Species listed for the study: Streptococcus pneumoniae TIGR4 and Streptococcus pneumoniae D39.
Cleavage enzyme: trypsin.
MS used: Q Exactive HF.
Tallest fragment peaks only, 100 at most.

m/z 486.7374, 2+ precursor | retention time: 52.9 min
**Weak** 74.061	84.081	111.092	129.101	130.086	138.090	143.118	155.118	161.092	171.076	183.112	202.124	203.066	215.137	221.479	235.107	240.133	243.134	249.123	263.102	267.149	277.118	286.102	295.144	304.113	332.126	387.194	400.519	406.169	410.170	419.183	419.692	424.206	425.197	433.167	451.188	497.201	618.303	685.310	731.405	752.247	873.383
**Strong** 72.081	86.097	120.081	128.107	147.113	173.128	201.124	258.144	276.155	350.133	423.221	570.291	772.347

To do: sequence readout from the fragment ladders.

From precursor m/z 486.7374 and charge 2+, the neutral mass comes to 971.460 Da.

The y series goes from the C-terminus, and its starting value is water plus a proton (19.018):
y1 147.113: +128.095 = K
y2 276.155: +129.042 = E
y3 423.221: +147.066 = F
y4 570.291: +147.070 = F
y5 685.310: +115.019 = D
y6 772.347: +87.037 = S
y7 873.383: +101.036 = T
Intact peptide (MH+) less the final y ion: 99.08 = V

The peptide VTSDFFEK is the match, with a theoretical mass of 971.460 Da.

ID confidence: 99%
What each peak is: Imm-V at 72.081, Imm-T at 74.061, Imm-K-NH3 at 84.081, Imm-F at 120.081, y1-H2O at 129.101, y1-NH3 at 130.086, y1 at 147.113, a2 at 173.128, b2-H2O at 183.112, b2 at 201.124, internal-SD at 203.066, internal-DF-CO at 235.107, internal-FE-CO at 249.123, y2-H2O at 258.144, internal-DF at 263.102, internal-FF-CO at 267.149, y2 at 276.155, internal-FE at 277.118, internal-TSD-H2O at 286.102, internal-FF at 295.144, internal-TSD at 304.113, internal-SDF at 350.133, internal-DFF at 410.170, y3 at 423.221, internal-SDFF at 497.201, y4 at 570.291, y5 at 685.310, y6 at 772.347, y7 at 873.383